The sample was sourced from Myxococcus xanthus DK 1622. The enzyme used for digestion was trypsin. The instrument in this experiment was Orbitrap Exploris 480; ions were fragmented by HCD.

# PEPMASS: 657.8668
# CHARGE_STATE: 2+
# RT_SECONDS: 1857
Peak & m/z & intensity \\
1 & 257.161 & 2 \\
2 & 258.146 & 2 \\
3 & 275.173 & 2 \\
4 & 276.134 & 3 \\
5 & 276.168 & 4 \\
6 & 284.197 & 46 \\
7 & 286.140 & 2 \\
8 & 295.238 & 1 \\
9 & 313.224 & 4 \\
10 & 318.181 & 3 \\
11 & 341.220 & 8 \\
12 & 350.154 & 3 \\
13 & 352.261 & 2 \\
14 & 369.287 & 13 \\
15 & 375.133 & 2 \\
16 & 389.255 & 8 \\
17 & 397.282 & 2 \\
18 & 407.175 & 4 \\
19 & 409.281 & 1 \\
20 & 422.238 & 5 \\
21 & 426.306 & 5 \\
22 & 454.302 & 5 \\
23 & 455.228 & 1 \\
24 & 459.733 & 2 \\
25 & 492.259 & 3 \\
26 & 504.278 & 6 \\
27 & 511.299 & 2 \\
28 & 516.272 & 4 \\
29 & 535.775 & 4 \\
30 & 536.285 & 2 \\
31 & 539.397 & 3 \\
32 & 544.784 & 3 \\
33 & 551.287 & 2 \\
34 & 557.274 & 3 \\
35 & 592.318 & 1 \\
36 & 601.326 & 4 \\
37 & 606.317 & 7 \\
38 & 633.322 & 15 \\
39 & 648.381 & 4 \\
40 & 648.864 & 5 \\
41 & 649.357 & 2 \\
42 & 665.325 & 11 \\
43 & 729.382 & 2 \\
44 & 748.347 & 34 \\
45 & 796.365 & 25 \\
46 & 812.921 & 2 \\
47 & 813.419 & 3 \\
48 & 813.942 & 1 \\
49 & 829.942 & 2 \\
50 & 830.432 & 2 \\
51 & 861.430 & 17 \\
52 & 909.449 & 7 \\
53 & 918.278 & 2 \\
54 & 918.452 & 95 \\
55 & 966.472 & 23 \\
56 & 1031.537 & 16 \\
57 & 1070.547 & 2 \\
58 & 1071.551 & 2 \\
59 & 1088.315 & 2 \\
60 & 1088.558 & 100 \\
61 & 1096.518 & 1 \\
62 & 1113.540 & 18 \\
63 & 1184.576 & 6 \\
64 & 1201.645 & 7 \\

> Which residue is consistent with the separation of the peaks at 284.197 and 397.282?
Peak-to-peak difference 113.085; matches leucine or isoleucine (L/I), residue mass 113.084.

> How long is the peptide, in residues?
12 amino acid residues.

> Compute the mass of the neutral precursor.
1313.719 Da, i.e. (m/z − 1.00728) × 2.

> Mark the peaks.
276.168 = y(2), 284.197 = b(3), 286.140 = int GLD, 341.220 = int LGLG, 369.287 = a(4), 389.255 = y(3), 397.282 = b(4), 426.306 = a(5), 454.302 = b(5), 459.733 = y(8)^2+, 504.278 = y(4), 516.272 = y(9)^2+, 535.775 = y(10)-H2O^2+, 544.784 = y(10)^2+, 592.318 = y(11)-H2O^2+, 601.326 = y(11)^2+, 633.322 = y(5), 648.864 = prec-H2O^2+, 649.357 = prec-NH3^2+, 748.347 = y(6), 861.430 = y(7), 918.452 = y(8), 1031.537 = y(9), 1070.547 = y(10)-H2O, 1071.551 = y(10)-H2O 13C, 1088.558 = y(10), 1201.645 = y(11)

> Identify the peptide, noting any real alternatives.
LLGLGLDEDITR
Confidence: 0.99
Probably co-isolated: MAFGIMNEFQK, charge 2, m/z 658.31; its peaks: 275.173 = y(2), 350.154 = b(3), 407.175 = b(4), 422.238 = y(3), 551.287 = y(4), 665.325 = y(5), 796.365 = y(6), 909.449 = y(7), 966.472 = y(8), 1113.540 = y(9), 1184.576 = y(10)